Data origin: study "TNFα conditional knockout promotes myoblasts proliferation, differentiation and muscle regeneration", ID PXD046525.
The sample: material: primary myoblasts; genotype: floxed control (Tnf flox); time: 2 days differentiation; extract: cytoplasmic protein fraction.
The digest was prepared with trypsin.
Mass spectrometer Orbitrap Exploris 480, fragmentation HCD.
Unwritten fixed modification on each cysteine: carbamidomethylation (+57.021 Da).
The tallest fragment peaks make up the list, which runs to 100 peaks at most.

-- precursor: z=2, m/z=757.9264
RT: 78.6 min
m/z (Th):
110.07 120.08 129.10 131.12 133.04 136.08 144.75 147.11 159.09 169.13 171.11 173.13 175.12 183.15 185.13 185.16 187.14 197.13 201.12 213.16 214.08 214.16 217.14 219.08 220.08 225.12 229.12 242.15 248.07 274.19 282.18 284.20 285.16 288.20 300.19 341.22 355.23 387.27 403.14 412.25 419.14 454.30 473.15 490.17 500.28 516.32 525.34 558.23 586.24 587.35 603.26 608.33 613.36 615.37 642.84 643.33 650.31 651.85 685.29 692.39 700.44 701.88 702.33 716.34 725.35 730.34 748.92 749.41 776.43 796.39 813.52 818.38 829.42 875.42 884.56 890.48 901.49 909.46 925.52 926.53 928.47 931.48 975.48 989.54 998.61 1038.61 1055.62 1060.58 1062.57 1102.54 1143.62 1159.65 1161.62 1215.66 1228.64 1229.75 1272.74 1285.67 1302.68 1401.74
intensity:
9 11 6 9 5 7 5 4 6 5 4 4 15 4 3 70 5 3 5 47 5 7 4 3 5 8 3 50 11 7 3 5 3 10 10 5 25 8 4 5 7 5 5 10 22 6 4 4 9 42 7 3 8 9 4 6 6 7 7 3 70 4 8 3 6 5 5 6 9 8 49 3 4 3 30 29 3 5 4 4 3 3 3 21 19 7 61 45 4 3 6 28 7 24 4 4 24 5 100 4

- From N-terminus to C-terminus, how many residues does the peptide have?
  Number of residues: 14.

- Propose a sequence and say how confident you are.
  IVSCGNAIIAEVLR
Confidence: 0.99

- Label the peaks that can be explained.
  y1: 175.12
y2: 288.20
y3: 387.27
y4: 516.32
y5: 587.35
y6: 700.44
y7: 813.52
y8: 884.56
y9: 998.61
y10: 1055.62
y11: 1215.66
y11^2: 608.33
y12: 1302.68
y12^2: 651.85
b2: 213.16
b3: 300.19
b7: 702.33
y12-NH3: 1285.67
y12-H2O^2: 642.84
y12-NH3^2: 643.33
b3-H2O: 282.18
a2: 185.16
parent-H2O^2: 748.92
parent-NH3^2: 749.41
int(EV-CO): 201.12
int(SC-CO): 220.08
int(EV): 229.12
int(SC): 248.07
int(CGNA): 403.14
int(NAII): 412.25
int(SCGN): 419.14
Imm-C(cam): 133.04